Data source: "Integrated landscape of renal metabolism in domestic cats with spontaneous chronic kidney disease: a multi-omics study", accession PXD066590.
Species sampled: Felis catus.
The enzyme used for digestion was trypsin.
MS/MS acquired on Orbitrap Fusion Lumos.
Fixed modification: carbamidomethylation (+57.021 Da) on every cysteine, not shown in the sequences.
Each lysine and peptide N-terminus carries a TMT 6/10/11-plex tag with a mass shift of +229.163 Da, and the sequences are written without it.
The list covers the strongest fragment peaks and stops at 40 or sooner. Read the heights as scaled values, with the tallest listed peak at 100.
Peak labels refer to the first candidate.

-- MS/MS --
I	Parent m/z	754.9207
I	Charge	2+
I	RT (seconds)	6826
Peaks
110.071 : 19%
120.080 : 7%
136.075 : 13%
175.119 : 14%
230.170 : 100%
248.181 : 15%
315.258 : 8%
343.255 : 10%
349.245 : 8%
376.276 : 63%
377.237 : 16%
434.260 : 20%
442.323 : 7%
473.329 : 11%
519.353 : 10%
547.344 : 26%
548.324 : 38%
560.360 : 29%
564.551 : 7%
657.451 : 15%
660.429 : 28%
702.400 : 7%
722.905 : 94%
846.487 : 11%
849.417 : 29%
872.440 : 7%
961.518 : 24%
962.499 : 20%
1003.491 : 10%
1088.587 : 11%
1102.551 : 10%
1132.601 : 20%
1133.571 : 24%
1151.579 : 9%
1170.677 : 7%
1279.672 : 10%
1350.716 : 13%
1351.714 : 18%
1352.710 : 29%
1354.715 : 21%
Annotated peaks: 376.276 (y1), 548.324 (y3), 849.417 (y6), 962.499 (y7), 1132.601 (y9), 377.237 (b1), 434.260 (b2), 547.344 (b3), 660.429 (b4), 846.487 (b6), 961.518 (b7), 1133.571 (b9), 349.245 (a1), 519.353 (a3), 120.080 (imm. F), 230.170 (intact tag)
Proposed peptide: FGLLGEDGDK
Estimated confidence: 0.99
Elemental formula: C62[13C]8H111N13[15N]2O21
Theoretical neutral mass: 1507.8288 Da
Mass error: -1.3 ppm
Bond coverage: 7 of 9
Protein match: C4a anaphylatoxin (A0ABI7YU38)
Protein positions: 389-398
Observed mass: 1507.827 Da